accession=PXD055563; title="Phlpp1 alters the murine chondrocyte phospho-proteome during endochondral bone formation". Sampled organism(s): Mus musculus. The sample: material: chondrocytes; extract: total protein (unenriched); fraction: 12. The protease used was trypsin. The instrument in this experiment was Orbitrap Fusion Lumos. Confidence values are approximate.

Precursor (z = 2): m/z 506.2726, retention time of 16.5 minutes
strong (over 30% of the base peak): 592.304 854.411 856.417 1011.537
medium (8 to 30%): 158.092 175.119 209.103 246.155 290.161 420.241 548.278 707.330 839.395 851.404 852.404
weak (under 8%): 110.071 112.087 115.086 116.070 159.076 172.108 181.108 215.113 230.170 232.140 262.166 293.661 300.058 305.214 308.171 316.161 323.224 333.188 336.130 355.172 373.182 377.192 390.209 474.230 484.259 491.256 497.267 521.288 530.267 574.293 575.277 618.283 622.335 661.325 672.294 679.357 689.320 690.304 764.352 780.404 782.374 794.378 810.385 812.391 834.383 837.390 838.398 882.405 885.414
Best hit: [TMTpro]-N[Deamidated]TTGTGR
Estimated confidence: 99%
Mods: a TMTpro tag on the N-terminus and deamidation on N1; Elemental formula: C34[13C]7H71N11[15N]2O16; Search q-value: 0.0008; Taxon: Mus musculus
Peaks accounted for: 112.087 = imm R-NH3, 158.092 = y1-NH3, 175.119 = y1, 215.113 = y2-NH3, 232.140 = y2, 305.214 = whole tag, 316.161 = y3-NH3, 333.188 = y3, 373.182 = y4-NH3, 390.209 = y4, 420.241 = b1, 474.230 = y5-NH3, 491.256 = y5, 497.267 = precursor-H2O^2+, 521.288 = b2, 574.293 = y6-H2O, 575.277 = y6-NH3, 592.304 = y6, 622.335 = b3, 679.357 = b4, 780.404 = b5, 1011.537 = precursor